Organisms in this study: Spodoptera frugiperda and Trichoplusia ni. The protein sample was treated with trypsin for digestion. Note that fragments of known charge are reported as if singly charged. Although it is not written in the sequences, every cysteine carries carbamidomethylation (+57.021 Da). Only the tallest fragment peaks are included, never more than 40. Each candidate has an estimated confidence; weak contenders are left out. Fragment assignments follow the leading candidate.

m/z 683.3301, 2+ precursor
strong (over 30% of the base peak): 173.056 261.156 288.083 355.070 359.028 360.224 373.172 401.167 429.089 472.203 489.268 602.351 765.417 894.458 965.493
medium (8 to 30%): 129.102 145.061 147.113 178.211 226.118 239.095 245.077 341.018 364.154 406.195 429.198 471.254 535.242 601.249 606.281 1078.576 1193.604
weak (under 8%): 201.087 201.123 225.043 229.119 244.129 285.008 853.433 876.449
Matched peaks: 129.10 = y1-H2O | 145.06 = a1 | 147.11 = y1 | 173.06 = b1 | 201.09 = AE internal | 201.12 = DL-CO internal | 229.12 = DL internal | 244.13 = y2-NH3 | 261.16 = y2 | 288.08 = b2 | 360.22 = y3 | 373.17 = a3 | 401.17 = b3 | 406.20 = EYL internal | 429.20 = DLAE internal | 471.25 = y4-H2O | 472.20 = b4 | 489.27 = y4 | 535.24 = EYLE internal | 601.25 = b5 | 602.35 = y5 | 765.42 = y6 | 876.45 = y7-H2O | 894.46 = y7 | 965.49 = y8 | 1078.58 = y9 | 1193.60 = y10
Best hit: [+43.0058]-EDLAEYLEVNK
Est. probability: 90%
Alternatives: nothing close
Modifications: carbamylation on the N-terminus
Molecular formula: C59H92N14O23
Theoretical neutral mass: 1364.6460 Da
Precursor mass error: -0.2 ppm
Backbone bonds with an ion: 10 of 10
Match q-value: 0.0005
Protein match: Heat shock protein 83 (LOC113496266, A0A7E5VSK5)
Residues: 187-197
Precursor neutral mass: 1364.646 Da
Order not fixed by the main ion series: none